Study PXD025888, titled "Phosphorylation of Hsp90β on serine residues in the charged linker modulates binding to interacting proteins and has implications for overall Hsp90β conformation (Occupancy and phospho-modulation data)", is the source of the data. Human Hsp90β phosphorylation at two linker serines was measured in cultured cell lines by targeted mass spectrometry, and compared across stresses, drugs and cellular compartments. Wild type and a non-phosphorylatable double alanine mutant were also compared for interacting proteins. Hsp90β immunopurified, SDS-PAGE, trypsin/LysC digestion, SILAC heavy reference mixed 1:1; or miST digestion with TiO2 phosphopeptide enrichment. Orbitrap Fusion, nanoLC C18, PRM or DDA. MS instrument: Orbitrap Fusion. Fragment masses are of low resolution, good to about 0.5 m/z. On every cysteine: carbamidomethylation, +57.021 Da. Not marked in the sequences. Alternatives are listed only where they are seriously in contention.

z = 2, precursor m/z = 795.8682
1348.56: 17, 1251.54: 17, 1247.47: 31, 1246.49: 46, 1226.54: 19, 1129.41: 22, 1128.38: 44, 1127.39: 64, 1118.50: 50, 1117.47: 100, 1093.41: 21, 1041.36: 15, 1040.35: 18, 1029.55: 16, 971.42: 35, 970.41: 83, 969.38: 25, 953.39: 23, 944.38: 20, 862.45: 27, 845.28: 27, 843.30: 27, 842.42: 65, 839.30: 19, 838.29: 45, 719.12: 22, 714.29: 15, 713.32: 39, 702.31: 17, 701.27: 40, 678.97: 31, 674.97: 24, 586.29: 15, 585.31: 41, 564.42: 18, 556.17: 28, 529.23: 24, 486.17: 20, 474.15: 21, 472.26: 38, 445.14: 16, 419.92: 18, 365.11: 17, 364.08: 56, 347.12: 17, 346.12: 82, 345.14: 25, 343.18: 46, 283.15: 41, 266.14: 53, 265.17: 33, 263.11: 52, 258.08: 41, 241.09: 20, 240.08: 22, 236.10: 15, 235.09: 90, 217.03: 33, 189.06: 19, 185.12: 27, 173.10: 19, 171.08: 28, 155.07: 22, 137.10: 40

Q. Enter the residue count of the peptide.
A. The peptide has 13 residues.

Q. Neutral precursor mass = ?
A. 1589.722 Da = 2 × (m/z − 1.00728).

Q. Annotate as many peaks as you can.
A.
mz,ion
185.12,y1 +R(+10)
343.18,y3 +SA
472.26,y4 +E
585.31,y5 +L
713.32,y6 +Q
842.42,y7 +E
970.41,y8 +Q
486.17,y8 2+
1117.47,y9 +F
1246.49,y10 +E
217.03,b2 +SE
345.14,b3 +Q
474.15,b4 +E
953.39,y8-NH3
189.06,a2
586.29,y5 M+1
714.29,y6 M+1
843.30,y7 M+1
971.42,y8 M+1
1118.50,y9 M+1
1247.47,y10 M+1

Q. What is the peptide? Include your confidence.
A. SEQEFQEQLESAR(+10) [0.99]

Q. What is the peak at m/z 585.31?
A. The peak at m/z 585.31 is y5: the last 5 residues (LESAR), charge 1+.

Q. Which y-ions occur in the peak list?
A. y1, y3, y4, y5, y6, y7, y8, y9 and y10.

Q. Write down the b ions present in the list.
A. b2, b3 and b4.

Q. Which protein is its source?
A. Methylcrotonoyl-CoA carboxylase subunit alpha, mitochondrial (MCCC1, Q96RQ3), residues 220 to 232.